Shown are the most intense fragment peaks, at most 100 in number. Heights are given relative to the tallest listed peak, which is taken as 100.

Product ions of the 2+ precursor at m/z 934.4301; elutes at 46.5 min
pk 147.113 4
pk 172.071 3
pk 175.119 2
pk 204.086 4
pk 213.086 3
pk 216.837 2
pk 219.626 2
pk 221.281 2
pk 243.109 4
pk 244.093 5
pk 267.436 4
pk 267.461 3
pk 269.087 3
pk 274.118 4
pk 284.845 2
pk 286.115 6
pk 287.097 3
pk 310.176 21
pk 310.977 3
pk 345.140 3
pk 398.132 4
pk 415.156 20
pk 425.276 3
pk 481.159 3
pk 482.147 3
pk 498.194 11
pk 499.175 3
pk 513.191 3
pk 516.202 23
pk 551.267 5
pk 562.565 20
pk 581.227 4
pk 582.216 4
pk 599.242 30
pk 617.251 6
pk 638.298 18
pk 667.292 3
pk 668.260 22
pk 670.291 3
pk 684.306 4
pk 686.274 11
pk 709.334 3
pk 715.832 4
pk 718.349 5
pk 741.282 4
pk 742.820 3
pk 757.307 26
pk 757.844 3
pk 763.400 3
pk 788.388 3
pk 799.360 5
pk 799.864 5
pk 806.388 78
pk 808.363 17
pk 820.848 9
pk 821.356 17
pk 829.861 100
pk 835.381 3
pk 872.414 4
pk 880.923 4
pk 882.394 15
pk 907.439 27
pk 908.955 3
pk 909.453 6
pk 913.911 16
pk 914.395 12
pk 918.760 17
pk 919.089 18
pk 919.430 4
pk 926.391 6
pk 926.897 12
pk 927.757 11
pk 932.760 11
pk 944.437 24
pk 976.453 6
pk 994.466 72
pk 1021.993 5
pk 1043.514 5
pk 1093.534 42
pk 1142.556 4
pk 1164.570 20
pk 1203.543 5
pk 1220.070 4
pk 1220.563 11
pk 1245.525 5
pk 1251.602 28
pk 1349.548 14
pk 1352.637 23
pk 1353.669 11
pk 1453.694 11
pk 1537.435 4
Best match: (carb)-QNQ(deam)TTSAVSTPASSETSK
Certainty: toss-up, 50%
Alternatives: (carb)-QN(deam)QTTSAVSTPASSETSK, long shot, 30%; (carb)-Q(deam)NQTTSAVSTPASSETSK, long shot, 20%
Localization is not certain.
Protein match: E3 SUMO-protein ligase RanBP2 (RANBP2, P49792)
Protein's organism: Homo sapiens
Matched peaks for the leading candidate:
147.113 → y1
172.071 → b1
244.093 → int NQ(deam)
269.087 → b2-NH3
286.115 → b2
345.140 → int NQ(deam)T
398.132 → b3-NH3
415.156 → b3
498.194 → b4-H2O
499.175 → b4-NH3
516.202 → b4
551.267 → y5
599.242 → b5-H2O
617.251 → b5
638.298 → y6
686.274 → b6-H2O
709.334 → y7
718.349 → y15-H2O²⁺
757.307 → b7-H2O
806.388 → y8
907.439 → y9
976.453 → y10-H2O
994.466 → y10
1093.534 → y11
1164.570 → y12
1251.602 → y13
1453.694 → y15

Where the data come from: The sample was obtained from Homo sapiens. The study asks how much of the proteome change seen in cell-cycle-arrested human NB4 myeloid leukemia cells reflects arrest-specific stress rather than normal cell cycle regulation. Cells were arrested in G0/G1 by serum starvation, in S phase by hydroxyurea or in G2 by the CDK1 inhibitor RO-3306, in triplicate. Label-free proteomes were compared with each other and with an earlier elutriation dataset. Sample details: strain: NB4; material: cells; medium: RPMI-1640; method: label-free nanoLC-MS/MS, Q Exactive, Top10 HCD. The proteins had been digested by trypsin. Fragmentation used: HCD.